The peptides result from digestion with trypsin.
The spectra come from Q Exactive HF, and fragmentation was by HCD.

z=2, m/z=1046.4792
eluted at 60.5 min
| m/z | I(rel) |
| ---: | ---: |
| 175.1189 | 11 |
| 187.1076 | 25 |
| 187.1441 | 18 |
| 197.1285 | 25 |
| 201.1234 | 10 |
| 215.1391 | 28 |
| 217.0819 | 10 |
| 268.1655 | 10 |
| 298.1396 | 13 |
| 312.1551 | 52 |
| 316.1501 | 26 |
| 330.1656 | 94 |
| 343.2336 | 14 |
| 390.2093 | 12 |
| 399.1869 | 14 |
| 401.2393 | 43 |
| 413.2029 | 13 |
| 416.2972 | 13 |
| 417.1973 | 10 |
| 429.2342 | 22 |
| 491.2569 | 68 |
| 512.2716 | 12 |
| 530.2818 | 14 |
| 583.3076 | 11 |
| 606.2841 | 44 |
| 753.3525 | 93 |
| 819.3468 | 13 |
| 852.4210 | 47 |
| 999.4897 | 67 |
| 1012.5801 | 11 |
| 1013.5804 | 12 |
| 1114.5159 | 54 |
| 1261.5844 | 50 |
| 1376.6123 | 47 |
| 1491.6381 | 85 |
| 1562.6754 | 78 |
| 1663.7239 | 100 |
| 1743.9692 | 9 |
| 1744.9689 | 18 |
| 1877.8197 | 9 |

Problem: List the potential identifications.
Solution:
  LTDVTADDFDFVFDTNTR (confident)

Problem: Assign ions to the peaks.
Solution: 175.1189 y1, 187.1441 a2, 197.1285 b2-H2O, 201.1234 internal VT, 215.1391 b2, 217.0819 internal TD, 298.1396 internal TDV-H2O, 312.1551 b3-H2O, 316.1501 internal TDV, 330.1656 b3, 390.2093 y3, 401.2393 a4, 417.1973 internal TDVT, 429.2342 b4, 491.2569 y4, 512.2716 b5-H2O, 530.2818 b5, 583.3076 b6-H2O, 606.2841 y5, 753.3525 y6, 852.4210 y7, 999.4897 y8, 1114.5159 y9, 1261.5844 y10, 1376.6123 y11, 1491.6381 y12, 1562.6754 y13, 1663.7239 y14, 1877.8197 y16

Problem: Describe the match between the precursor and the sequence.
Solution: Taking 1046.4789 as the calculated m/z, the error equals +0.3 ppm.

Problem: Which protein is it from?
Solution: SDR family oxidoreductase (H16_A1325, Q0KC06), residues 102 to 119.